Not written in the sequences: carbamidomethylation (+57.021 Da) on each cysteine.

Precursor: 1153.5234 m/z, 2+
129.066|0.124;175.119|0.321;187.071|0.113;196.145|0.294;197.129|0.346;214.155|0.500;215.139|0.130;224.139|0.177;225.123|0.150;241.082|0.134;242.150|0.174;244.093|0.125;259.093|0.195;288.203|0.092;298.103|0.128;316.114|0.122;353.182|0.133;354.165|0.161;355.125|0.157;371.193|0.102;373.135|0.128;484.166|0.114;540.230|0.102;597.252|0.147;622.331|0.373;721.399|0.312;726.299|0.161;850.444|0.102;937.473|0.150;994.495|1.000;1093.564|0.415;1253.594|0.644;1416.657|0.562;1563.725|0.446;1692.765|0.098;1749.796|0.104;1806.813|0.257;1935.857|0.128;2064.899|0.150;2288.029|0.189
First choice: QIEEGGEFYCVGSEVGNYLR
Probability correct: 0.99
Modifications: only the fixed ones; Chemical formula: C100H148N26O35S; Theoretical neutral mass: 2305.0321 Da; Share of listed intensity explained: 85%; Backbone bonds with an ion: 16 of 19; Order not fixed by the main ion series: Q1-I2, G16-Y18
Assignments: y1 175.119, internal-EG 187.071, a2 214.155, b2-H2O 224.139, b2-NH3 225.123, internal-EE-H2O 241.082, b2 242.150, internal-EGG 244.093, internal-EE 259.093, y2 288.203, internal-EEG-H2O 298.103, internal-EEG 316.114, b3-H2O 353.182, b3-NH3 354.165, b3 371.193, internal-EEGG 373.135, b5-NH3 540.230, b6-NH3 597.252, y5 622.331, y6 721.399, b7-NH3 726.299, y7 850.444, y8 937.473, y9 994.495, y10 1093.564, y11 1253.594, y12 1416.657, y13 1563.725, y14 1692.765, y15 1749.796, y16 1806.813, y17 1935.857, y18 2064.899

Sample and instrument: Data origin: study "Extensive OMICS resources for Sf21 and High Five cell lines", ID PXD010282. Species listed for the study: Spodoptera frugiperda and Trichoplusia ni. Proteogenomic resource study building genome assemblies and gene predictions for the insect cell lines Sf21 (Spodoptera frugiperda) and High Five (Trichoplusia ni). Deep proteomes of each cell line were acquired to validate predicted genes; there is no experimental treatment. Digested with trypsin. Processing: isotope clusters collapsed and converted to charge 1; other peaks left as measured.